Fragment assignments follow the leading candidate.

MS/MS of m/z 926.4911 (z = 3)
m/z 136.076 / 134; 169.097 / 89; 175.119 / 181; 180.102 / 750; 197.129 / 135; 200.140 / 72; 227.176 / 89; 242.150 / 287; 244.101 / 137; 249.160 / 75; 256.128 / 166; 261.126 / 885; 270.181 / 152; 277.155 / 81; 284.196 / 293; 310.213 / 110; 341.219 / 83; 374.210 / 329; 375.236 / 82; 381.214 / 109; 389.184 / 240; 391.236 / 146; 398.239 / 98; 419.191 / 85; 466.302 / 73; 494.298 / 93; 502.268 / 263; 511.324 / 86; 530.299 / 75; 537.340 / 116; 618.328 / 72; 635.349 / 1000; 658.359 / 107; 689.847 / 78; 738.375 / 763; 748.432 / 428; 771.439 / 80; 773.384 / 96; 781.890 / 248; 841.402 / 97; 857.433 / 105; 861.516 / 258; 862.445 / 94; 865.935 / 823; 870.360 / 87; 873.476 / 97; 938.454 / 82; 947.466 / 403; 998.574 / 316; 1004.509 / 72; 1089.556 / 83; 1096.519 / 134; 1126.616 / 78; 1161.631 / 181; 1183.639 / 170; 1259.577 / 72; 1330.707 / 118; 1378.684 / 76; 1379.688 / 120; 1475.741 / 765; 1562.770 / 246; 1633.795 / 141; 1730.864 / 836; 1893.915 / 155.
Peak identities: y1 at 175.119; y3 at 375.236; y5 at 635.349; y6 at 748.432; y7 at 861.516; y8 at 998.574; y9 at 1161.631; y11 at 1378.684; y11(2+) at 689.847; y12 at 1475.741; y12(2+) at 738.375; y13 at 1562.770; y13(2+) at 781.890; y15 at 1730.864; y15(2+) at 865.935; y16 at 1893.915; y16(2+) at 947.466; b2 at 261.126; b3 at 374.210; b4 at 502.268; b6 at 658.359; b7 at 771.439; y5-NH3 at 618.328; y13-NH3(2+) at 773.384; y16-H2O(2+) at 938.454; b2-CH4SO at 197.129; b3-CH4SO at 310.213; b5-CH4SO at 537.340; internal-PA at 169.097; internal-LI at 227.176; internal-LQ at 242.150; internal-IY-CO at 249.160; internal-PAS at 256.128; internal-VGL at 270.181; internal-IY at 277.155; internal-GLI at 284.196; internal-LQV at 341.219; internal-M[Oxidation]LQ at 389.184; internal-LQVG at 398.239; internal-YPAS at 419.191; imm Y at 136.076; y11 13C at 1379.688
Candidate: LM[Oxidation]LQVGLIYPASPGC[Carbamidomethyl]YHLLPYTVR
Chance of being right: 0.99
Mods: oxidation on M2 and carbamidomethylation on C15 | Formula: C129H201N31O33S2 | Theoretical neutral mass: 2776.4445 Da | Precursor mass error: +2.5 ppm | Matched intensity: 79% | Cleavages seen: 17 of 23 | Protein: Probable proline--tRNA ligase, mitochondrial (PARS2, Q7L3T8)

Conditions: Species: Homo sapiens. Experimental condition: clinical group: histologically normal; time: fetal; material: testis; extract: basic reversed-phase peptide fractionation; method: basic reversed-phase fractionation, LTQ Orbitrap Elite; fraction: 04. Enzyme: trypsin. How were the ions fragmented? By HCD.